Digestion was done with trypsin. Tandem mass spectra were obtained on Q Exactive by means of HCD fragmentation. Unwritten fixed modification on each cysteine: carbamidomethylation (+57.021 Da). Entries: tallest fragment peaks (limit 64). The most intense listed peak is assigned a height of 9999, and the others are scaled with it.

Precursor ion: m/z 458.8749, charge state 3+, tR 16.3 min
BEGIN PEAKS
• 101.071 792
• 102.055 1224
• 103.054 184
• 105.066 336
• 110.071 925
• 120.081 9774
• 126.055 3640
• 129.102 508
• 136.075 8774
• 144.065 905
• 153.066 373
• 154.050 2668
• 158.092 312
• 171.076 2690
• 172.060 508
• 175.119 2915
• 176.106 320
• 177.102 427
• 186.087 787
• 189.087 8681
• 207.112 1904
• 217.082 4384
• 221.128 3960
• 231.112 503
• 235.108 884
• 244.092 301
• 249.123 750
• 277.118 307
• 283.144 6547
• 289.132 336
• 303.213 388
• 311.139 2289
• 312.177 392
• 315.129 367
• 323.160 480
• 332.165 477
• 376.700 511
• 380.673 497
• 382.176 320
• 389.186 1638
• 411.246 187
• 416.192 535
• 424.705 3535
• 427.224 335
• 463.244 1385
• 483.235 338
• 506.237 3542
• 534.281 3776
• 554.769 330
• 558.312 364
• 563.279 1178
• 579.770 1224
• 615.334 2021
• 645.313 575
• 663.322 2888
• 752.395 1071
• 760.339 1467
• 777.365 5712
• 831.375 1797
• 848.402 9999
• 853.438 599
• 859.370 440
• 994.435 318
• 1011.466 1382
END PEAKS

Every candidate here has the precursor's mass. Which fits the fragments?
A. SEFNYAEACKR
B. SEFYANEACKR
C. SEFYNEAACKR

B, peptide SEFYANEACKR. Per candidate, the matched b and y ions number 10 for A, 14 for B and 10 for C.

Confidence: 0.99
Peaks accounted for: imm(E) (102.055), imm(F) (120.081), imm(Y) (136.075), y1-17 (158.092), y1 (175.119), int(AN) (186.087), a2 (189.087), int(YA-28) (207.112), b2 (217.082), int(YA) (235.108), int(NE) (244.092), int(EF) (277.118), int(FY-28) (283.144), int(CK) (289.132), y2 (303.213), int(FY) (311.139), int(ANE) (315.129), y5-18^2+ (323.160), y5^2+ (332.165), y6-17^2+ (380.673), int(FYA) (382.176), y6^2+ (389.186), y7-17^2+ (416.192), y7^2+ (424.705), y3 (463.244), y8^2+ (506.237), y4 (534.281), y9^2+ (579.770), y5-18 (645.313), y5 (663.322), y6-17 (760.339), y6 (777.365), y7-17 (831.375), y7 (848.402), y8-17 (994.435), y8 (1011.466)
Probable second peptide in the scan: TFSGQTHGFVHR (3+), giving b2 (249.123), y2 (312.177), y3 (411.246), y4 (558.312), y5 (615.334), y6 (752.395), y7 (853.438)